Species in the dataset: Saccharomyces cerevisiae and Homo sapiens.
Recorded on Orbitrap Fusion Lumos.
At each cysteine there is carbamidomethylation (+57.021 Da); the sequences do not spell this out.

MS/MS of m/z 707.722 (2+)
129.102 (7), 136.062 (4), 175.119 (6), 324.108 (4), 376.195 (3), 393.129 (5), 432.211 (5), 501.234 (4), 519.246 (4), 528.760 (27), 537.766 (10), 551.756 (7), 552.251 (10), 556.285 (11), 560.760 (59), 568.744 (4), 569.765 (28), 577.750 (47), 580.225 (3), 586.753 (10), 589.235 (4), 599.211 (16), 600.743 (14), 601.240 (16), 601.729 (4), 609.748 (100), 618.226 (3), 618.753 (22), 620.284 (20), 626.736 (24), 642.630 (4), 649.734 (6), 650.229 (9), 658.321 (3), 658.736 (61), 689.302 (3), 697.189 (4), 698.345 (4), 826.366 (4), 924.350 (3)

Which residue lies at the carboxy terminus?
Arginine (R)

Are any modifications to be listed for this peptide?
Yes. Modification entry: phosphorylation on S1, phosphorylation on S3, phosphorylation on S5 and oxidation on M7.

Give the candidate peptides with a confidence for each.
{"S(+79.97)RS(+79.97)HS(+79.97)PM(+15.99)SNR": "99%"}

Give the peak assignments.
{"658.736": "parent-H3PO4^2", "620.284": "y5", "556.285": "y5-CH4SO", "175.119": "y1", "393.129": "b3-H3PO4", "697.189": "b5-H3PO4", "324.108": "b2", "826.366": "y7-H3PO4", "376.195": "y3", "924.350": "y7", "689.302": "y6-H3PO4"}

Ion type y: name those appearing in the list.
y1, y3, y5 and y7.

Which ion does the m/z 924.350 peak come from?
The ion at m/z 924.350 is y7, corresponding to the last 7 residues (HSPMSNR), charge 1+.